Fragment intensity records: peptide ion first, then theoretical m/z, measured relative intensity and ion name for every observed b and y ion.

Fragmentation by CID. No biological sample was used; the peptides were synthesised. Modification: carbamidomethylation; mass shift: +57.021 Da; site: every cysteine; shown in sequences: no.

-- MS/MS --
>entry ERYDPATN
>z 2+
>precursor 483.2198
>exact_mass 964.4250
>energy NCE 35
234.11 [43] y2
286.15 [7] b2
366.67 [5] b6^2
402.20 [30] y4
417.19 [27] b7^2
449.21 [8] b3
517.23 [3] y5
564.24 [35] b4
661.29 [4] b5
680.29 [8] y6
732.33 [62] b6
833.38 [100] b7
836.39 [3] y7

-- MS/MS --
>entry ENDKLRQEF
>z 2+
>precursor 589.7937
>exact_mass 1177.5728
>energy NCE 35
166.09 [2] y1
244.09 [6] b2
295.13 [6] y2
359.12 [2] b3
410.74 [27] y6^2
423.19 [14] y3
442.73 [16] b7^2
468.25 [18] y7^2
487.21 [3] b4
507.25 [100] b8^2
525.27 [38] y8^2
579.29 [26] y4
600.30 [3] b5
692.37 [36] y5
756.40 [17] b6
820.47 [13] y6
884.46 [26] b7
935.49 [7] y7
1013.50 [5] b8

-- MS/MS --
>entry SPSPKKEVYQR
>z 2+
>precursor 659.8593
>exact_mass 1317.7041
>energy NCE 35
185.09 [2] b2
272.12 [7] b3
303.18 [5] y2
313.19 [6] b6^2
377.71 [1] b7^2
411.73 [8] y6^2
466.24 [12] y3
475.77 [24] y7^2
497.27 [3] b5
524.30 [56] y8^2
565.31 [23] y4
567.82 [100] y9^2
572.80 [9] b10^2
616.34 [20] y10^2
625.37 [7] b6
694.35 [67] y5
754.41 [6] b7
822.45 [66] y6
853.48 [7] b8
950.54 [14] y7
1016.54 [1] b9
1047.59 [41] y8
1134.63 [13] y9
1144.60 [20] b10

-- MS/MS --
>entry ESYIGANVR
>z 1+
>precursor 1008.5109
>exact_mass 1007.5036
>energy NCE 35
380.15 [1] b3
388.23 [2] y3
459.27 [3] y4
516.29 [4] y5
621.29 [2] b6
629.37 [5] y6
735.33 [2] b7
792.44 [7] y7
834.40 [5] b8
879.47 [100] y8

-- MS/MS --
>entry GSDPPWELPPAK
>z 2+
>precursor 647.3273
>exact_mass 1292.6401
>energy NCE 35
315.20 [1] y3
357.14 [1] b4
412.26 [34] y4
517.79 [100] y9^2
525.34 [5] y5
575.30 [19] y10^2
654.38 [1] y6
769.32 [4] b7
882.40 [37] b8
937.51 [6] y8
979.45 [1] b9
1034.57 [4] y9
1147.54 [2] b11

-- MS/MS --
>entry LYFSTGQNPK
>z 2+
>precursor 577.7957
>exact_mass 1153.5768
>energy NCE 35
244.17 [8] y2
277.15 [40] b2
358.21 [9] y3
366.19 [3] y7^2
424.22 [18] b3
439.72 [20] y8^2
486.27 [5] y4
511.26 [6] b4
521.25 [10] y9^2
543.29 [35] y5
612.30 [6] b5
644.34 [20] y6
669.32 [3] b6
731.37 [42] y7
797.38 [5] b7
878.44 [100] y8
911.43 [8] b8
1008.48 [3] b9
1041.50 [1] y9

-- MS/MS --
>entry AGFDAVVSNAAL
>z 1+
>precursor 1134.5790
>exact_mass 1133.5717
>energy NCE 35
391.16 [3] b4
475.25 [1] y5
561.27 [9] b6
574.32 [9] y6
660.34 [19] b7
673.39 [3] y7
744.43 [5] y8
747.37 [8] b8
859.45 [2] y9
861.41 [8] b9
932.45 [72] b10
1003.48 [100] b11
1063.54 [2] y11

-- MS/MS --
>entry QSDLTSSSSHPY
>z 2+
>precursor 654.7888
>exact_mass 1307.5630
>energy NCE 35
279.13 [23] y2
331.12 [7] b3
416.19 [10] y3
444.21 [7] b4
503.22 [13] y4
545.26 [10] b5
564.25 [13] b11^2
590.26 [33] y5
632.29 [13] b6
677.29 [33] y6
764.32 [100] y7
865.37 [83] y8
978.45 [10] y9
1030.44 [10] b10
1093.48 [17] y10

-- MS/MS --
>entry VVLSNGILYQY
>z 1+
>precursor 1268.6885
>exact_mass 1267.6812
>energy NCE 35
473.20 [5] y3
513.30 [1] b5
570.32 [5] b6
586.29 [7] y4
683.41 [25] b7
699.37 [4] y5
756.39 [11] y6
796.49 [36] b8
870.44 [13] y7
957.47 [31] y8
959.56 [76] b9
1070.55 [80] y9
1087.61 [100] b10

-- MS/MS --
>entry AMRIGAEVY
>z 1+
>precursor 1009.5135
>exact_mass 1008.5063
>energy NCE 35
359.19 [10] b3
472.27 [2] b4
529.29 [4] b5
538.25 [2] y5
600.33 [12] b6
651.33 [2] y6
729.37 [100] b7
807.44 [9] y7
828.44 [40] b8
938.48 [3] y8

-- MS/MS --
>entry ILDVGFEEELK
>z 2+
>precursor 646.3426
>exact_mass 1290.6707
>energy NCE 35
227.18 [12] b2
260.20 [4] y2
342.20 [31] b3
389.24 [3] y3
441.27 [14] b4
498.29 [10] b5
518.28 [9] y4
533.26 [4] y9^2
589.80 [11] y10^2
774.40 [5] b7
794.39 [27] y6
851.41 [100] y7
903.45 [3] b8
950.48 [25] y8
1032.49 [7] b9
1065.51 [94] y9
1145.57 [9] b10
1178.59 [4] y10

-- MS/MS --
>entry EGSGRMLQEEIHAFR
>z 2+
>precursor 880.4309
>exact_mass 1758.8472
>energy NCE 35
322.19 [3] y2
393.22 [5] y3
487.23 [5] b5
494.73 [5] b9^2
530.28 [10] y4
618.27 [3] b6
643.37 [27] y5
684.32 [12] b12^2
715.37 [3] y11^2
719.84 [10] b13^2
731.35 [3] b7
743.88 [3] y12^2
772.41 [19] y6
787.40 [3] y13^2
793.38 [7] b14^2
815.91 [100] y14^2
859.41 [8] b8
901.45 [7] y7
988.45 [12] b9
1029.51 [7] y8
1117.49 [20] b10
1142.60 [8] y9
1230.58 [10] b11
1273.64 [12] y10
1367.64 [3] b12
1585.74 [8] b14

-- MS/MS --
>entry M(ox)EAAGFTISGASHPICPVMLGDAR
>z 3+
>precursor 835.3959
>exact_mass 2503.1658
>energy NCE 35
246.16 [3] y2
266.15 [1] y5^2
277.09 [8] b2
331.67 [1] y6^2
348.12 [14] b3
361.18 [1] y3
419.16 [10] b4
429.73 [2] y8^2
476.18 [5] b5
509.74 [3] y9^2
531.29 [2] y5
566.29 [5] y10^2
614.81 [7] y11^2
623.25 [12] b6
638.78 [3] b13^2
662.33 [2] y6
683.34 [7] y12^2
687.31 [3] b14^2
724.30 [8] b7
726.86 [7] y13^2
743.85 [7] b15^2
761.40 [13] y7
762.38 [7] y14^2
790.89 [23] y15^2
823.87 [41] b16^2
858.45 [12] y8
872.40 [2] b17^2
890.95 [21] y17^2
921.93 [3] b18^2
924.41 [4] b9
941.47 [56] y18^2
981.43 [4] b10
987.45 [7] b19^2
1015.00 [27] y19^2
1018.48 [9] y9
1043.99 [100] b20^2
1052.47 [10] b11
1072.50 [2] b21^2
1079.03 [88] y21^2
1114.55 [55] y22^2
1130.02 [10] b22^2
1131.56 [16] y10
1139.50 [10] b12
1165.53 [2] b23^2
1179.07 [4] y23^2
1228.62 [16] y11
1276.56 [4] b13
1365.68 [2] y12
1523.75 [2] y14

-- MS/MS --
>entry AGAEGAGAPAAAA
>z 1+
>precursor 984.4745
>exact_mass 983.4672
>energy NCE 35
400.22 [31] y5
471.26 [2] y6
528.28 [4] y7
585.26 [56] b8
599.31 [2] y8
656.34 [19] y9
682.32 [5] b9
753.35 [25] b10
785.38 [7] y10
824.39 [81] b11
856.42 [7] y11
895.43 [100] b12